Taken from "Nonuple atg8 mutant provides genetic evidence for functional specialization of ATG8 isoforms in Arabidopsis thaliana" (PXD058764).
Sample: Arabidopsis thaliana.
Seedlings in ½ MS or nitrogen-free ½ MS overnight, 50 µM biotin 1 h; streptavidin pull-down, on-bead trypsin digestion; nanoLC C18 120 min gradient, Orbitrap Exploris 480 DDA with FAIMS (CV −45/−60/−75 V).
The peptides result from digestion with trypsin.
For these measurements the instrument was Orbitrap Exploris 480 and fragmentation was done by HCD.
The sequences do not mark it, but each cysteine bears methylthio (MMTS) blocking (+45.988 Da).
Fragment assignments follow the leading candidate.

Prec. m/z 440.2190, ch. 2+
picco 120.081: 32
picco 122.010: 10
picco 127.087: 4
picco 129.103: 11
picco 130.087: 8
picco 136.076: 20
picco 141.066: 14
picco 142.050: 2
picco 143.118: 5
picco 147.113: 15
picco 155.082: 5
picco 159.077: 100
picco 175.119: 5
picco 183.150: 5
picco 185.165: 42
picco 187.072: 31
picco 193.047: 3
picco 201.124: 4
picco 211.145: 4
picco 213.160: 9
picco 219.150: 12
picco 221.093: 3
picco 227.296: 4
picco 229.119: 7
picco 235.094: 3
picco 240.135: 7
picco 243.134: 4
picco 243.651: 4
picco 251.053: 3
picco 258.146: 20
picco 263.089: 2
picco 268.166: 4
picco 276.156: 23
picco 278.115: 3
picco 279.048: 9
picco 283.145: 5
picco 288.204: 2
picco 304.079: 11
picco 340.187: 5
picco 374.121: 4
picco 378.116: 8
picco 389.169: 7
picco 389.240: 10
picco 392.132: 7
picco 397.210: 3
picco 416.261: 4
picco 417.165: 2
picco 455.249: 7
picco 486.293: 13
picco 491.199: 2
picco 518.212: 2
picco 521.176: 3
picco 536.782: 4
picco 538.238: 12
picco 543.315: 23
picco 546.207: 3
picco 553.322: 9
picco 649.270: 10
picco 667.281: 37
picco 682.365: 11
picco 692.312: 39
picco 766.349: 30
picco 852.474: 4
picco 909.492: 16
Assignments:
147.113,y(1)
276.156,y(2)
389.240,y(3)
538.238,y(4)
667.281,y(5)
766.349,y(6)
213.160,b(2)
491.199,b(4)
129.103,y(1)-H2O
130.087,y(1)-NH3
258.146,y(2)-H2O
649.270,y(5)-H2O
185.165,a(2)
374.121,ECL-H2O internal
378.116,VEC internal
392.132,ECL internal
521.176,ECLE internal
Possible identities: {"IVECLEK": 0.99}
Modified residues: only the fixed ones
Elemental formula: C37H66N8O12S2
Calculated mass: 878.4242 Da
Intensity explained: 34%
Bond coverage: 6 of 6
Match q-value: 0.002
Precursor neutral mass: 878.423 Da